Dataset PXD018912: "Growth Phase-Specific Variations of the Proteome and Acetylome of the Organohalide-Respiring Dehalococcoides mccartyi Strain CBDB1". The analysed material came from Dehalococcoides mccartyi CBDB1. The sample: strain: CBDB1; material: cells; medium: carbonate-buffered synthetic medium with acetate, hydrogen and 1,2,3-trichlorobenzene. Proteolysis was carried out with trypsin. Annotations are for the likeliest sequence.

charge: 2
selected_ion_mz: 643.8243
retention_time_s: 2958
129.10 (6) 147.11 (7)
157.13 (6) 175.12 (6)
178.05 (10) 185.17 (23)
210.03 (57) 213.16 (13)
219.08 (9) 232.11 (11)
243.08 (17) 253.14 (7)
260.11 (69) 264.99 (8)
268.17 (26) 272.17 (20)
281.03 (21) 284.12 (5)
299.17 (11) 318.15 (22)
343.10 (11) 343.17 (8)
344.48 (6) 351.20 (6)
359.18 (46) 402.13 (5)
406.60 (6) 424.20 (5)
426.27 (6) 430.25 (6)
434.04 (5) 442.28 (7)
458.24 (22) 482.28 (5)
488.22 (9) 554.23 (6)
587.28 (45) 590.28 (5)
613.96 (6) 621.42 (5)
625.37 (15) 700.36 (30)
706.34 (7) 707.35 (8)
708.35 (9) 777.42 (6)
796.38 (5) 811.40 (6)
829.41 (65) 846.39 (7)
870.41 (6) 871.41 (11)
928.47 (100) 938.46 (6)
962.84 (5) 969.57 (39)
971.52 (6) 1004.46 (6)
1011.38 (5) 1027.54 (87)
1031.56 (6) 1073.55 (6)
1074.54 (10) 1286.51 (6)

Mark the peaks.
175.12  y1 +R
272.17  y2 +P
928.47  y8
1027.54  y9 +V
260.11  b2 +VC[Carbamidomethyl]
359.18  b3 +V
829.41  b7
811.40  b7-H2O
232.11  a2
284.12  int. GEP
488.22  int. C[Carbamidomethyl]VVE

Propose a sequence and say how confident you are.
VC[Carbamidomethyl]VVEIEGEPR (99%)

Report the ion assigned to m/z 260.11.
It is b2 at m/z 260.11: the first 2 residues (VC), charge 1+.